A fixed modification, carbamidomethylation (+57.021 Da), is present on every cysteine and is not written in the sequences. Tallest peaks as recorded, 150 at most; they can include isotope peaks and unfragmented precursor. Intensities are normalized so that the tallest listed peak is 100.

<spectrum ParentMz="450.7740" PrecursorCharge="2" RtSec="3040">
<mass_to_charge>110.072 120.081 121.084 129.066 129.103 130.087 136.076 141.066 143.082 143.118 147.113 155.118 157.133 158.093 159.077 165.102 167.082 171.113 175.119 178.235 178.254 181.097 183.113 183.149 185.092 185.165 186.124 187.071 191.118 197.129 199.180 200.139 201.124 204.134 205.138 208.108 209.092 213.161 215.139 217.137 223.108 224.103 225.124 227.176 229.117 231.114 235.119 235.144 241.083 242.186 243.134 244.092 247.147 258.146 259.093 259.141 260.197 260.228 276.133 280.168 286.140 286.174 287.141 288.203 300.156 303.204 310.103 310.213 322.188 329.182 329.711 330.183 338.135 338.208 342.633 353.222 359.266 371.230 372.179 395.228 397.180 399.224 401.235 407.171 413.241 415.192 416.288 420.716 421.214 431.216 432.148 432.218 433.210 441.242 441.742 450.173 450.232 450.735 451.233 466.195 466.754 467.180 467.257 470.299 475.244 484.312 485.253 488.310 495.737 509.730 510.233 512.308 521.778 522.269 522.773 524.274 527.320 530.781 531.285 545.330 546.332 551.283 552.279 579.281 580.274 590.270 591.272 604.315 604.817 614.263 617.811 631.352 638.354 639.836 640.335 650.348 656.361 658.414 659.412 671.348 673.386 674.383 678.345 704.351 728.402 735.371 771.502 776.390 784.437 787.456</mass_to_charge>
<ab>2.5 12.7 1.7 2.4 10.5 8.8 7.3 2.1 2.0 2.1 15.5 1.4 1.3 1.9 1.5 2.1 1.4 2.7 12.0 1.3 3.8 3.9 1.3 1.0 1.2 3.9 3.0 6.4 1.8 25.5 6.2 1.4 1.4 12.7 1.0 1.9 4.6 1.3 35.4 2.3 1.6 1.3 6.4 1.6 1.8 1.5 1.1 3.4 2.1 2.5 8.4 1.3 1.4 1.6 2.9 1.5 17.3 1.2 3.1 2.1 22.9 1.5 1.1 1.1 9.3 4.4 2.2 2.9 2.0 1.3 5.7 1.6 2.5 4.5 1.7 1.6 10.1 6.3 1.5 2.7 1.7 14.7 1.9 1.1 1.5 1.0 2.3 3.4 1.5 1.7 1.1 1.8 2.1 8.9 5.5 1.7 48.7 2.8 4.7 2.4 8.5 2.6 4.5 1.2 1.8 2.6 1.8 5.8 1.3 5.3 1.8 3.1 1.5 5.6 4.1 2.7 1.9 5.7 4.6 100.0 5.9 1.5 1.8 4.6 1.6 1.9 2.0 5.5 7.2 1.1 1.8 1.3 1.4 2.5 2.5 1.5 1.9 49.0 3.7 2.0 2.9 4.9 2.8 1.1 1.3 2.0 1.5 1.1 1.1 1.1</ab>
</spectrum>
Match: ELIGEVIK
Probability correct: 0.99
Next best: none
Mods: none
Mass error: +0.7 ppm
Intensity explained: 50%
Bonds covered: 7 of 7
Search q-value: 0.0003
Measured neutral mass: 899.533 Da
Residues the ladder does not order: none
Peaks accounted for: 129.103 y1-18, 130.087 y1-17, 143.118 int IG-28, 147.113 y1, 159.077 int GE-28, 171.113 int IG, 185.165 int VI-28, 187.071 int GE, 199.180 int LI-28, 201.124 int EV-28, 213.161 int VI, 215.139 a2, 225.124 b2-18, 227.176 int LI, 229.117 int EV, 242.186 y2-18, 243.134 b2, 260.197 y2, 286.140 int GEV, 287.141 int GEV M+1, 300.156 int IGE, 329.711 y6(2+), 338.208 b3-18, 359.266 y3, 395.228 b4-18, 399.224 int IGEV, 413.241 b4, 470.299 y4-18, 488.310 y4, 524.274 b5-18, 527.320 y5-18, 545.330 y5, 546.332 y5 M+1, 658.414 y6, 659.412 y6 M+1, 771.502 y7

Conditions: The sample originates from Moorella thermoacetica ATCC 39073. Sample conditions: strain: ATCC 39073. Protein cleavage by trypsin. Instrument = Orbitrap Fusion Lumos; fragmentation = HCD.